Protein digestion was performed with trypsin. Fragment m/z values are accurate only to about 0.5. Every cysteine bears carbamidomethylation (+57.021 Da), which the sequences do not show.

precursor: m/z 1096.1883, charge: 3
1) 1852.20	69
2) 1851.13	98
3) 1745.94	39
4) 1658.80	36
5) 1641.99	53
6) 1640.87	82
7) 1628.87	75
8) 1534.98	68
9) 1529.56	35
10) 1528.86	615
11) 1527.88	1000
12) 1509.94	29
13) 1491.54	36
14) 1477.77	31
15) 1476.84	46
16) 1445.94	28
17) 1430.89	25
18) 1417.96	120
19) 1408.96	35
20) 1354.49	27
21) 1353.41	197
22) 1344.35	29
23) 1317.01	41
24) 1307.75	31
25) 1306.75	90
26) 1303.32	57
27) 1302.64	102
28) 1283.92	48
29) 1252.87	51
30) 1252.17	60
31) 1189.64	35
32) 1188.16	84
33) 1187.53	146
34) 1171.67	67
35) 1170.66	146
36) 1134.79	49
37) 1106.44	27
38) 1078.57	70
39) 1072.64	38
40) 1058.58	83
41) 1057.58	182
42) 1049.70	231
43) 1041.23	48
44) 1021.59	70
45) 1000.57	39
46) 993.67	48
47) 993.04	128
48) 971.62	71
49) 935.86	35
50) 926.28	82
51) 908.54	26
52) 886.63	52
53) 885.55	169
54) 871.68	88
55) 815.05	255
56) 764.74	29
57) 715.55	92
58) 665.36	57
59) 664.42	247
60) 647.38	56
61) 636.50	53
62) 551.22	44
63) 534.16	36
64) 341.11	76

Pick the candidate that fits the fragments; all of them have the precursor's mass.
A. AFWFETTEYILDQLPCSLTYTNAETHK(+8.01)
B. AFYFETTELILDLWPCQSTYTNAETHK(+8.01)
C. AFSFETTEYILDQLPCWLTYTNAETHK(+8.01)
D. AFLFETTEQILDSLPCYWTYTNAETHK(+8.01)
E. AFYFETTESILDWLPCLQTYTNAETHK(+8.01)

C; AFSFETTEYILDQLPCWLTYTNAETHK(+8.01). Looking at matched b and y ions, we get 8 for A, 3 for B, 18 for C, 5 for D and 10 for E.

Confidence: 99%
Assigned peaks: b13-H2O at 1527.88 | b13-H2O isotope at 1528.86 | y13++ at 815.05 | y17++ at 1049.70 | y22++ at 1353.41 | a8 at 885.55 | y19++ at 1187.53 | y16++ at 993.04 | y23++ at 1417.96 | b11 or y21++ at 1302.64 | y14++ at 871.68 | b14-H2O at 1640.87 | y13 at 1628.87 | y8 at 971.62 | y25++ at 1534.98 | y20++ at 1252.17 | b14-H2O isotope at 1641.99 | y9 at 1072.64 | y24++ at 1491.54 | b14 at 1658.80 | y15++ at 935.86 | b10 at 1189.64 | y23-H2O++ at 1408.96 | y22-H2O++ at 1344.35 | y18++ at 1106.44